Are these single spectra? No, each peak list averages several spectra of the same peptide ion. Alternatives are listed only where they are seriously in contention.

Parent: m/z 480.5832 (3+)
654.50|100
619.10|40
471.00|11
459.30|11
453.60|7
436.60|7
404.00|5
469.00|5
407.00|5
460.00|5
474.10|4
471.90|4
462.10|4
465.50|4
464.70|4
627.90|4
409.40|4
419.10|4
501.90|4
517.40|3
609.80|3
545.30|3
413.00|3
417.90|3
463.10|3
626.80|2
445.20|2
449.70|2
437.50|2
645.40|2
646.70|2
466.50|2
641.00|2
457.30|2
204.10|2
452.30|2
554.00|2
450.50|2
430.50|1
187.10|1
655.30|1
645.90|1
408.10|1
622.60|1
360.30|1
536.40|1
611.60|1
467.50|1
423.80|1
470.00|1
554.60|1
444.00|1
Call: MAFSPANSFLINK [0.90]
Mods: none
Theoretical neutral mass: 1438.7279 Da
Matched intensity: 48%
Protein: Uncharacterized protein C16E8.08 (SPAC16E8.08, O13743)
Taxon: Schizosaccharomyces pombe
Stretches of unproven order: F3-K13
Ion assignments: 619.10 -> y11²⁺, 654.50 -> y12²⁺

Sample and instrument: The analysed material came from Schizosaccharomyces pombe. Fragmentation: CID. Expect fragment mass errors of up to 0.5 m/z.